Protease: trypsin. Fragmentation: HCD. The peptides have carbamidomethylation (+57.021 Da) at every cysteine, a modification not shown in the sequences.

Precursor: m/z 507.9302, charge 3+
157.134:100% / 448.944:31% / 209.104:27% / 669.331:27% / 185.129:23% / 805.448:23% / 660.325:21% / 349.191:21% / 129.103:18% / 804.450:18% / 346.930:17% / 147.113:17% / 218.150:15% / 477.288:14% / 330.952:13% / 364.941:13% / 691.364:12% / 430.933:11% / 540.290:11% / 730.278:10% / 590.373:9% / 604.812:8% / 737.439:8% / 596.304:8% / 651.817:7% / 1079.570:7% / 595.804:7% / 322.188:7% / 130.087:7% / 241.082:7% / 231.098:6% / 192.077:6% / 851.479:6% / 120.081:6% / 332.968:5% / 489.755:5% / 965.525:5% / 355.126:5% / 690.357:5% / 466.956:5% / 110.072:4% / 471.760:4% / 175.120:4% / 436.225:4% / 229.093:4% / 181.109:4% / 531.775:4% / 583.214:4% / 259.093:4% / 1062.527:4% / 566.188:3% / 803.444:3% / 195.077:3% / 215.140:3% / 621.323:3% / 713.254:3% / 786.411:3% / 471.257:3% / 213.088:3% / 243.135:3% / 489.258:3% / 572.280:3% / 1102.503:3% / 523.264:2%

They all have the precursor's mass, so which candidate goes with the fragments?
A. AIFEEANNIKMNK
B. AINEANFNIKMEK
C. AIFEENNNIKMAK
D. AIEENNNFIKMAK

D.

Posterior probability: 99%
Annotated peaks: 147.113 -> y1, 218.150 -> y2, 349.191 -> y3, 477.288 -> y4, 590.373 -> y5, 737.439 -> y6, 851.479 -> y7, 965.525 -> y8, 1079.570 -> y9, 540.290 -> y9^2+, 604.812 -> y10^2+, 669.331 -> y11^2+, 185.129 -> b2, 129.103 -> y1-H2O, 130.087 -> y1-NH3, 531.775 -> y9-NH3^2+, 595.804 -> y10-H2O^2+, 660.325 -> y11-H2O^2+, 157.134 -> a2, 215.140 -> internal IE-CO, 229.093 -> internal NN, 231.098 -> internal EE-CO, 241.082 -> internal EE-H2O, 243.135 -> internal IE, 259.093 -> internal EE, 120.081 -> imm F, 596.304 -> y10-H2O^2+ M+1